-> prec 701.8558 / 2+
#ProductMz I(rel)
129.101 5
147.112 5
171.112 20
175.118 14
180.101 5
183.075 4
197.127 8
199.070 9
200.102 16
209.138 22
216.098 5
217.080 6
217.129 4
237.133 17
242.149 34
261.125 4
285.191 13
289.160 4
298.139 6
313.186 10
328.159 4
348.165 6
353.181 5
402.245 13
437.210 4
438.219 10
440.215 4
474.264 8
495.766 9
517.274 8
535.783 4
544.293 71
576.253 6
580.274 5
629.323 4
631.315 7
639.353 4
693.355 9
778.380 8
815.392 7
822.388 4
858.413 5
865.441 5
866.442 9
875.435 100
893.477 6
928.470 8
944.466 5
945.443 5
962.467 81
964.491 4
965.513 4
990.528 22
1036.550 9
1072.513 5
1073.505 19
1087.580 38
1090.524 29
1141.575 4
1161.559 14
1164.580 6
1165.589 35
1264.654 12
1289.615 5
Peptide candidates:
1. LGAAQSPFNDLNR (prob. 99%)
Backbone bonds with an ion: 12 of 12 | Organism: Homo sapiens | Order not fixed by the main ion series: none
Interpreted peaks:
m/z 171.112: b2
m/z 175.118: y1
m/z 200.102: internal AQ
m/z 216.098: internal QS
m/z 242.149: b3
m/z 285.191: a4
m/z 289.160: y2
m/z 313.186: b4
m/z 328.159: internal GAAQ
m/z 402.245: y3
m/z 438.219: y7^2+
m/z 517.274: y4
m/z 631.315: y5
m/z 778.380: y6
m/z 858.413: y7-17
m/z 875.435: y7
m/z 945.443: y8-17
m/z 962.467: y8
m/z 1072.513: y9-18
m/z 1073.505: y9-17
m/z 1090.524: y9
m/z 1161.559: y10
m/z 1289.615: y12
Another precursor seems to contribute: HVEAVYIDIADR [z=2] - b2 237.133, b4 437.210, y4 474.264, y7 865.441, y10 1164.580

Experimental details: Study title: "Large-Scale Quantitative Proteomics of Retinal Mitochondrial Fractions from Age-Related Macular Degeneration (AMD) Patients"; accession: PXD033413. The biological material was derived from Homo sapiens. Recorded for this sample: material: retinal pigment epithelium, organelle-enriched fraction; clinical group: early AMD (Minnesota Grading System stage 2). Proteolysis was carried out with trypsin. Tandem mass spectra were obtained on Orbitrap Fusion Lumos.